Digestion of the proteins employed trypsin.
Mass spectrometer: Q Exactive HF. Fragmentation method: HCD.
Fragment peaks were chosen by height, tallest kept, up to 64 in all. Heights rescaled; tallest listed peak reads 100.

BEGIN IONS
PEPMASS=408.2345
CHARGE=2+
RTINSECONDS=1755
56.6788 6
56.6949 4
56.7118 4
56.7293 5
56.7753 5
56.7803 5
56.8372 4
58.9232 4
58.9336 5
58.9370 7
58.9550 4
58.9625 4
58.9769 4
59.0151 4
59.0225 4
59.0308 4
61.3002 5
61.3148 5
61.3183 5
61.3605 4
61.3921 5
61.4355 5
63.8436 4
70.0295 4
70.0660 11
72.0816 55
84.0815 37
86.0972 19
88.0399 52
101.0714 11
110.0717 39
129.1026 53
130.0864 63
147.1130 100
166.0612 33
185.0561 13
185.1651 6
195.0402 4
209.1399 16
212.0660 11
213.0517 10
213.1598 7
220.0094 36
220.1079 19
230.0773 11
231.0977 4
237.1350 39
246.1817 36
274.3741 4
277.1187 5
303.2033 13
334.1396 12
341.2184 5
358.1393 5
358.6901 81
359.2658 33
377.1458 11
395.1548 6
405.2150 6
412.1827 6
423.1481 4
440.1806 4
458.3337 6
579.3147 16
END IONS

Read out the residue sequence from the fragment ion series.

The precursor at m/z 408.2345, charge 2+, has a neutral mass of 814.454 Da.

y ladder, starting at 19.018 for water plus a proton, read from the C-terminus:
y1 147.1130: +128.0952 = K
y2 246.1817: +99.0687 = V
y3 359.2658: +113.0841 = L/I
y4 458.3337: +99.0679 = V
MH+ minus the last y ion: 357.13 = a gap that this step does not resolve

b ions in order from the N-terminus, measured from a proton (1.007):
b2 230.0773: +229.0700 = a gap (could be D + N, in either order)
b3 358.1393: +128.0620 = Q

Reading, N- to C-terminus: [229.0700]QVLVK (unresolved stretches are given as masses). I and L are not distinguished.

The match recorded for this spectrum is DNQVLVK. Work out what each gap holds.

Gap 229.0700 -> DN (229.070)
Total: 814.455 Da calculated, 814.454 Da from the precursor.

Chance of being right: 95%
Ions assigned: 72.0816: imm. V, 84.0815: imm. K-NH3, 86.0972: imm. L/I, 88.0399: a1, 101.0714: imm. Q, 129.1026: y1-H2O, 130.0864: y1-NH3, 147.1130: y1, 185.1651: internal VL-CO, 212.0660: b2-H2O, 213.0517: b2-NH3, 213.1598: internal VL, 230.0773: b2, 246.1817: y2, 341.2184: internal QVL, 358.1393: b3, 359.2658: y3, 440.1806: b4-NH3, 458.3337: y4